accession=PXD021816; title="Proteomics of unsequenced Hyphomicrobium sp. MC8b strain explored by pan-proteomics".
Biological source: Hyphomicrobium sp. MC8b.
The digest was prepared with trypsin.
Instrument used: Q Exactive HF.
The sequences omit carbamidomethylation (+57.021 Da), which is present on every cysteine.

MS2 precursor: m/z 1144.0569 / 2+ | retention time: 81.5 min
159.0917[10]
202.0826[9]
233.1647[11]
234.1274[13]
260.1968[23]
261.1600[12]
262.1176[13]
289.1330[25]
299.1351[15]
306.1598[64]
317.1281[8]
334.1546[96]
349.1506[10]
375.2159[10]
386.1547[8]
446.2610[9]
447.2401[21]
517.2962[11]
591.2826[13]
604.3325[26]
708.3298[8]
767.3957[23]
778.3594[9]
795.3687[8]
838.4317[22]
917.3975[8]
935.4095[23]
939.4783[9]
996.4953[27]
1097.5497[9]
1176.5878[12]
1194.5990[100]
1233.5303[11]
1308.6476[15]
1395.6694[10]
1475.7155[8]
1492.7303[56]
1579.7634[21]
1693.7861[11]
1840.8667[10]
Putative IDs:
1. WFIFNSPSNPTGTAYSAADLK [99%]
Theoretical neutral mass: 2286.0957 Da | Mass error: +1.6 ppm | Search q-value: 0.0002 | Protein: aspartate transaminase (SAMN04488557_0821, A0A1I7MZB9) | Precursor neutral mass: 2286.099 Da
Ion assignments: y2 (260.1968); y4 (446.2610); y5 (517.2962); y6 (604.3325); y7 (767.3957); y8 (838.4317); y9 (939.4783); y10 (996.4953); y11 (1097.5497); y12 (1194.5990); y13 (1308.6476); y14 (1395.6694); y15 (1492.7303); y16 (1579.7634); y17 (1693.7861); y18 (1840.8667); b2 (334.1546); b3 (447.2401); y12-H2O (1176.5878); y15-NH3 (1475.7155); b6-NH3 (778.3594); a2 (306.1598); internal NS (202.0826); internal FI-CO (233.1647); internal FI (261.1600); internal FN (262.1176); internal NSP (299.1351); internal FNS (349.1506); imm(W) (159.0917)